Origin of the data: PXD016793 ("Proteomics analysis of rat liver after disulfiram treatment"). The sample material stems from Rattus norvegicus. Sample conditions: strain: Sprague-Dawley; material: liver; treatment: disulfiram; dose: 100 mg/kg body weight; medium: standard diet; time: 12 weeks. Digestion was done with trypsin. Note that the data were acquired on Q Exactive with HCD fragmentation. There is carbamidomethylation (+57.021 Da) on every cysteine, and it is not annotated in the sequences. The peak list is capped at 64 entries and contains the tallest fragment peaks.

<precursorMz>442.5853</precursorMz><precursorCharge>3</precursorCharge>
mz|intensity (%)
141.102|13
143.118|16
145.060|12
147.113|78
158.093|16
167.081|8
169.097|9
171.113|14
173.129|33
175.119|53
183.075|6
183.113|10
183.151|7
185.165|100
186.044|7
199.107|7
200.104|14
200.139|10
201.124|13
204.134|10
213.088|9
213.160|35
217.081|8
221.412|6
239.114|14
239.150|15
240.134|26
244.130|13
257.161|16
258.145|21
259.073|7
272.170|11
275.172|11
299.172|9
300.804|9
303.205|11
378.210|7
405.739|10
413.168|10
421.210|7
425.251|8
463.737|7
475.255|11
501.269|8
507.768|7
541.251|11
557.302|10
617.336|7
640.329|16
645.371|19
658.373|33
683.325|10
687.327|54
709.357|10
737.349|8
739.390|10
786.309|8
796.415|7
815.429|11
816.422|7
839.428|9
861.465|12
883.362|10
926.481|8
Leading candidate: VIVAQKPDAEQK
Certainty: 99%
Alternatives: none found
Chemical formula: C58H100N16O19
Error: -0.7 ppm
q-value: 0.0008
Measured neutral mass: 1324.734 Da
Stretches of unproven order: V1-I2, A4-Q5, P7-D8, A9-E10
Peak identities: y1 +K 147.113, y2 +Q 275.172, y4 +AE 475.255, y6 +PD 687.327, y7 +K 815.429, y9(2+) +AQ 507.768, y10(2+) +V 557.302, b2 +VI 213.160, y2-H2O 257.161, y2-NH3 258.145, y8-NH3(2+) 463.737, a2 185.165, VAQ internal 299.172, PDAE internal 413.168, AQKP internal 425.251